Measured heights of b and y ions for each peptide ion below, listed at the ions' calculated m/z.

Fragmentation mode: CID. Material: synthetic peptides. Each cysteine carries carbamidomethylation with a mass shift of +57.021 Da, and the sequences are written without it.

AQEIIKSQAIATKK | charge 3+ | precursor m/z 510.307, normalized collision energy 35
200.103 <70> [b2]
329.146 <40> [b3]
423.756 <20> [y8++]
442.230 <20> [b4]
447.293 <40> [y4]
485.272 <20> [b9++]
487.803 <60> [y9++]
544.345 <80> [y10++]
555.314 <20> [b5]
560.377 <20> [y5]
600.887 <120> [y11++]
631.414 <20> [y6]
665.409 <999> [y12++]
729.438 <10> [y13++]
846.504 <10> [y8]

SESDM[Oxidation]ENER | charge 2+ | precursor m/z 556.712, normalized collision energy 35
175.119 <30> [y1]
217.082 <210> [b2]
304.162 <100> [y2]
347.645 <20> [y5++]
418.204 <90> [y3]
419.141 <60> [b4]
448.674 <340> [y7++]
513.196 <50> [y8++]
547.247 <999> [y4]
566.176 <30> [b5]
694.282 <100> [y5]
695.219 <60> [b6]
809.309 <160> [y6]
896.341 <829> [y7]
938.304 <40> [b8]

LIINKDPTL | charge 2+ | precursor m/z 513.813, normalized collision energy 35
227.175 <370> [b2]
233.150 <10> [y2]
330.202 <70> [y3]
340.259 <70> [b3]
397.742 <10> [b7++]
400.729 <250> [y7++]
445.229 <50> [y4]
448.266 <230> [b8++]
454.302 <30> [b4]
457.271 <40> [y8++]
573.324 <70> [y5]
582.397 <30> [b5]
687.367 <290> [y6]
697.424 <80> [b6]
794.477 <20> [b7]
800.451 <999> [y7]
895.525 <70> [b8]
913.535 <20> [y8]

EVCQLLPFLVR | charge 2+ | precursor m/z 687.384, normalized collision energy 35
274.187 <20> [y2]
387.271 <20> [y3]
389.149 <10> [b3]
517.208 <20> [b4]
534.340 <20> [y4]
573.329 <240> [y9++]
630.292 <120> [b5]
631.393 <999> [y5]
743.376 <220> [b6]
744.477 <470> [y6]
857.561 <110> [y7]
985.619 <60> [y8]
987.497 <10> [b8]
1100.581 <20> [b9]
1145.650 <20> [y9]
1199.649 <30> [b10]

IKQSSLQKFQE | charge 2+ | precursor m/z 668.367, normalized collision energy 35
242.186 <130> [b2]
276.119 <170> [y2]
340.174 <10> [y5++]
370.245 <190> [b3]
423.187 <110> [y3]
440.232 <30> [y7++]
457.277 <100> [b4]
483.748 <10> [y8++]
530.811 <130> [b9++]
544.309 <130> [b5]
547.777 <40> [y9++]
551.282 <380> [y4]
594.840 <999> [b10++]
611.825 <290> [y10++]
657.393 <100> [b6]
679.341 <140> [y5]
785.452 <300> [b7]
792.425 <180> [y6]
879.457 <180> [y7]
913.547 <320> [b8]
966.489 <500> [y8]
1060.615 <400> [b9]
1094.548 <360> [y9]
1188.674 <30> [b10]

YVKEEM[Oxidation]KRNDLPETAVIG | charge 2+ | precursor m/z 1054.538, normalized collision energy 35
520.277 <10> [b4]
649.319 <30> [b5]
686.372 <90> [y7]
711.856 <10> [b11++]
794.904 <10> [y14++]
799.456 <110> [y8]
824.904 <100> [b13++]
859.425 <10> [y15++]
875.427 <80> [b14++]
910.946 <270> [b15++]
914.483 <30> [y9]
923.472 <30> [y16++]
924.450 <30> [b7]
960.480 <849> [b16++]
973.007 <10> [y17++]
1017.022 <999> [b17++]
1080.551 <20> [b8]
1184.627 <40> [y11]
1194.594 <20> [b9]
1309.620 <240> [b10]
1312.722 <20> [y12]
1422.705 <250> [b11]
1459.757 <20> [y13]
1588.800 <20> [y14]
1717.843 <10> [y15]

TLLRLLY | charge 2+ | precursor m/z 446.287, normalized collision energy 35
182.081 <430> [y1]
215.139 <320> [b2]
295.165 <50> [y2]
328.223 <30> [b3]
355.750 <180> [b6++]
395.763 <10> [y6++]
408.249 <40> [y3]
484.324 <40> [b4]
564.350 <80> [y4]
597.408 <70> [b5]
677.434 <999> [y5]
710.492 <809> [b6]

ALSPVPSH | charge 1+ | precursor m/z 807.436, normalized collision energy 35
243.109 <20> [y2]
340.162 <999> [y3]
369.213 <20> [b4]
439.230 <40> [y4]
468.282 <60> [b5]
536.283 <480> [y5]
565.334 <20> [b6]
623.315 <210> [y6]
652.366 <100> [b7]

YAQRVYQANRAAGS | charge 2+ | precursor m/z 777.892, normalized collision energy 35
235.108 <59> [b2]
305.146 <24> [y4]
323.667 <12> [y7++]
363.166 <48> [b3]
387.696 <24> [y8++]
455.233 <48> [b7++]
461.247 <119> [y5]
490.751 <36> [b8++]
518.762 <71> [y10++]
519.267 <369> [b4]
547.773 <71> [b9++]
575.290 <214> [y6]
596.813 <131> [y11++]
618.336 <309> [b5]
625.823 <999> [b10++]
646.327 <333> [y7]
661.342 <226> [b11++]
696.361 <71> [y13++]
696.860 <321> [b12++]
725.371 <844> [b13++]
781.399 <143> [b6]
909.458 <464> [b7]
937.449 <844> [y9]
980.495 <250> [b8]
1036.517 <785> [y10]
1094.538 <214> [b9]
1192.618 <24> [y11]

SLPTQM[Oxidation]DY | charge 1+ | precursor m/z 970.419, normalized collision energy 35
572.202 <20> [y4]
674.318 <20> [b6]
770.303 <999> [y6]
789.345 <30> [b7]

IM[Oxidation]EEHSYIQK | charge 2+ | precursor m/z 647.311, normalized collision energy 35
261.127 <10> [b2]
275.171 <20> [y2]
388.255 <20> [y3]
390.169 <10> [b3]
453.687 <10> [b7++]
510.229 <20> [b8++]
517.251 <20> [y8++]
519.212 <230> [b4]
551.319 <20> [y4]
574.258 <20> [b9++]
590.769 <50> [y9++]
638.351 <999> [y5]
656.271 <10> [b5]
743.303 <10> [b6]
775.410 <40> [y6]
904.452 <40> [y7]
906.366 <30> [b7]
1019.450 <60> [b8]
1033.495 <90> [y8]
1147.509 <60> [b9]

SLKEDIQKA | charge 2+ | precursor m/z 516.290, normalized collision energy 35
201.123 <110> [b2]
218.150 <240> [y2]
329.218 <150> [b3]
346.208 <50> [y3]
407.719 <280> [b7++]
416.232 <999> [y7++]
458.261 <160> [b4]
459.293 <310> [y4]
471.766 <230> [b8++]
472.774 <110> [y8++]
573.288 <370> [b5]
574.320 <290> [y5]
686.372 <290> [b6]
703.362 <490> [y6]
814.430 <549> [b7]
831.457 <380> [y7]
942.525 <10> [b8]

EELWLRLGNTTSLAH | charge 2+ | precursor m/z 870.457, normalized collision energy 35
340.198 <40> [y3]
372.177 <40> [b3]
427.230 <80> [y4]
528.278 <70> [y5]
558.256 <40> [b4]
591.833 <30> [y11++]
606.822 <30> [b10++]
629.325 <60> [y6]
671.340 <40> [b5]
684.873 <130> [y12++]
700.862 <20> [b12++]
741.415 <450> [y13++]
743.368 <100> [y7]
757.404 <50> [b13++]
792.923 <60> [b14++]
800.390 <120> [y8]
805.936 <230> [y14++]
827.441 <220> [b6]
913.474 <140> [y9]
940.525 <120> [b7]
997.547 <90> [b8]
1069.575 <150> [y10]
1111.589 <70> [b9]
1182.659 <120> [y11]
1212.637 <80> [b10]
1313.685 <120> [b11]
1368.738 <40> [y12]
1400.717 <80> [b12]
1513.801 <350> [b13]
1584.838 <999> [b14]

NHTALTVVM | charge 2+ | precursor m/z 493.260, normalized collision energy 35
150.058 <80> [y1]
249.127 <180> [y2]
348.195 <20> [y3]
369.201 <130> [b7++]
418.735 <999> [b8++]
436.239 <10> [y8++]
449.243 <50> [y4]
537.278 <40> [b5]
638.326 <40> [b6]
737.394 <290> [b7]
836.462 <370> [b8]